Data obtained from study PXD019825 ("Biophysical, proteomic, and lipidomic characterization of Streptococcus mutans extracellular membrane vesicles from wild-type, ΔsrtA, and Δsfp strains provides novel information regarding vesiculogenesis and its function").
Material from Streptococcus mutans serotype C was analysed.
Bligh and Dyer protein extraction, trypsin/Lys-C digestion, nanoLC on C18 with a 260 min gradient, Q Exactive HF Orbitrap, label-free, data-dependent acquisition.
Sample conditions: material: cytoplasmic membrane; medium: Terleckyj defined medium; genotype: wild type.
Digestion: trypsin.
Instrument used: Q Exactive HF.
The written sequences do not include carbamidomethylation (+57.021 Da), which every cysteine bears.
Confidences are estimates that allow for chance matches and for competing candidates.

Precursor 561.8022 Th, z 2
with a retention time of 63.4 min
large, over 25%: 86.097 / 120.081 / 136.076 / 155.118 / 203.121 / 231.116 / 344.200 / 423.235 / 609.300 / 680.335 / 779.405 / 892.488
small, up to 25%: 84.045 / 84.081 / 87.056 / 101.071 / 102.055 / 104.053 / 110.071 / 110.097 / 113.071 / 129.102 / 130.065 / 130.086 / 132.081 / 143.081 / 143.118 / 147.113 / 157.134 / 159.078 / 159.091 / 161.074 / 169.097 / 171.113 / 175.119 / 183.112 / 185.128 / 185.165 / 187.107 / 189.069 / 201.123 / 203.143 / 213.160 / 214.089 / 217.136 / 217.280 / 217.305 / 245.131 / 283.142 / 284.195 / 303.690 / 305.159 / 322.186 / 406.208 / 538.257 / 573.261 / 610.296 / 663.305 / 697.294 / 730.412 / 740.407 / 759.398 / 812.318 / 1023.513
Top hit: VMLVAADTFR
Confidence in the match: confident
Modified residues: none
Formula: C50H83N13O14S
Theoretical neutral mass: 1121.5903 Da
Explained intensity: 71%
Protein match: Signal recognition particle receptor FtsY (ftsY, Q8CWX8)
Taxon: Streptococcus mutans
Precursor neutral mass: 1121.590 Da
Order not fixed by the main ion series: V1-M2
Identified fragments: 680.335: y6, 203.121: a2, 231.116: b2, 86.097: immonium L/I, 779.405: y7, 892.488: y8, 423.235: y3, 120.081: immonium F, 344.200: b3, 609.300: y5, 185.165: LV-28 internal, 175.119: y1, 217.136: ML-28 internal, 322.186: y2, 538.257: y4, 213.160: LV internal, 245.131: ML internal, 104.053: immonium M, 305.159: y2-17, 143.118: VA-28 internal, 171.113: VA internal, 663.305: y6-17, 143.081: AA internal, 284.195: LVA internal, 406.208: y3-17